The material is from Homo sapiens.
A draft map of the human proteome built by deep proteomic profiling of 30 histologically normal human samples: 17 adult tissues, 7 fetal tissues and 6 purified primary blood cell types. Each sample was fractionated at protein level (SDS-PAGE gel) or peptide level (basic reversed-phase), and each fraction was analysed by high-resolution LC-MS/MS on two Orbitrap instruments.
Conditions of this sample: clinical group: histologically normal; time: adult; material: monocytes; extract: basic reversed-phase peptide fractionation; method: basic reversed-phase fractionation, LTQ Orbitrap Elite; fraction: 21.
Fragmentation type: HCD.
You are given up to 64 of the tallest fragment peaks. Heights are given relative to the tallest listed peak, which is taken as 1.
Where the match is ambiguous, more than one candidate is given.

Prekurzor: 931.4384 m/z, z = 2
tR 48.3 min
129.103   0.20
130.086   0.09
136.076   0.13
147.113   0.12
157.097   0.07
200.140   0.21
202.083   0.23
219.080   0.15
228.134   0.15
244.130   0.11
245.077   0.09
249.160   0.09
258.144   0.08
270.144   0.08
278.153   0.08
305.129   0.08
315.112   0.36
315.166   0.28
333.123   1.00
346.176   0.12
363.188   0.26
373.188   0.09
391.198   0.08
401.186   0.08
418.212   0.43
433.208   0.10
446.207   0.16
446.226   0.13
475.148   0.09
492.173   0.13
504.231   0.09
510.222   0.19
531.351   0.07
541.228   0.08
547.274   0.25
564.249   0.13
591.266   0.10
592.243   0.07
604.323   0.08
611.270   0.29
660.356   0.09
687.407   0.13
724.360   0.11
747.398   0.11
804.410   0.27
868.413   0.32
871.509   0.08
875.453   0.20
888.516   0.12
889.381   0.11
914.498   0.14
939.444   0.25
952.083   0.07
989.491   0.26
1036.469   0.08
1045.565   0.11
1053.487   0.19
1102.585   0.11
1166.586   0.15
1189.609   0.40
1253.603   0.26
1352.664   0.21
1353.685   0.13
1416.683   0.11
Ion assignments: 129.103 [y1-H2O], 130.086 [y1-NH3], 136.076 [Y immonium], 147.113 [y1], 200.140 [NL-CO internal], 202.083 [SN internal], 219.080 [b2], 228.134 [NL internal], 258.144 [y2-H2O], 305.129 [a3], 315.112 [b3-H2O], 315.166 [SNL internal], 333.123 [b3], 363.188 [y3], 391.198 [NLY internal], 418.212 [a4], 446.207 [b4], 446.226 [y4-CH4SO], 510.222 [y4], 547.274 [y5-CH4SO], 591.266 [b5-H2O], 592.243 [b5-NH3], 611.270 [y5], 660.356 [y6-CH4SO], 724.360 [y6], 804.410 [y8-CH4SO], 868.413 [y8], 875.453 [y9-CH4SO], 939.444 [y9], 989.491 [y10-CH4SO], 1036.469 [y10-NH3], 1053.487 [y10], 1166.586 [y11], 1189.609 [y12-CH4SO], 1253.603 [y12], 1352.664 [b13], 1416.683 [y13]
Peptide call: MSNLYSLNAGSLTM[+15.9949]SEK
Reliability: very high
Modifications: oxidation on M14 | Elemental formula: C77H128N20O29S2 | Error: +1.3 ppm | Matched intensity: 75% | Species: Homo sapiens | Observed mass: 1860.862 Da | Order not fixed by the main ion series: M1-S2, G10-S11, S15-E16